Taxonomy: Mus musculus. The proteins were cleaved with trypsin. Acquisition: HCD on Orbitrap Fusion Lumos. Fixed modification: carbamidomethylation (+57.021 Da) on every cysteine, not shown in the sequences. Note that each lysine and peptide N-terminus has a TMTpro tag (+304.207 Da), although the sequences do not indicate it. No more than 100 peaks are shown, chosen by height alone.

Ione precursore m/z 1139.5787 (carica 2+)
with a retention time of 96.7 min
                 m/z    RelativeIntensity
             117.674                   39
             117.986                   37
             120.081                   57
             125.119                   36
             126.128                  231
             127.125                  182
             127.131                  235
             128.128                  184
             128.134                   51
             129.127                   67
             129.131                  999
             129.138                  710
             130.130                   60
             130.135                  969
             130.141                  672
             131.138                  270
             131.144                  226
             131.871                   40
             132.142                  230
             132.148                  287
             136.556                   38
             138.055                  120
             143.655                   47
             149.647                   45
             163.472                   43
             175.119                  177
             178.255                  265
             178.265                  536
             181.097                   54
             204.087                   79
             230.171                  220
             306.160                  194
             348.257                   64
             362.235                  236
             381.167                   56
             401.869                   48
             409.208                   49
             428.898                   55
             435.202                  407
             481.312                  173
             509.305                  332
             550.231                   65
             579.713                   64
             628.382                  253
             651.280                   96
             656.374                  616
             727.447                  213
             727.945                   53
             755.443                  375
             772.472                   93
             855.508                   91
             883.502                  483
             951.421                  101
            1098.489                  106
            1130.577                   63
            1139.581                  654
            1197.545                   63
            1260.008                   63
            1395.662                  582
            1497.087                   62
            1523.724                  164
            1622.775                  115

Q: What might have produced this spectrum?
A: GFFVQPTVFSNVTDEMR (secure)

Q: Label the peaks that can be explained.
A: y1 +R (175.119) | y2 +M (306.160) | y3 +E (435.202) | y4 +D (550.231) | y5 +T (651.280) | y8 +SNV (951.421) | y9 +F (1098.489) | y12 +PTV (1395.662) | y13 +Q (1523.724) | y14 +V (1622.775) | b1 +G (362.235) | b2 +F (509.305) | b3 +F (656.374) | b4 +V (755.443) | b5 +Q (883.502) | a2 (481.312) | a3 (628.382) | a4 (727.447) | a5 (855.508) | precursor-H2O²⁺ (1130.577) | precursor²⁺ (1139.581) | imm. F (120.081) | reporter ion (126.128) | reporter ion (127.125) | reporter ion (127.131) | reporter ion (128.128) | reporter ion (128.134) | reporter ion (129.127) | reporter ion (129.131) | reporter ion (129.138) | reporter ion (130.130) | reporter ion (130.135) | reporter ion (130.141) | reporter ion (131.138) | reporter ion (131.144) | reporter ion (132.142) | reporter ion (132.148)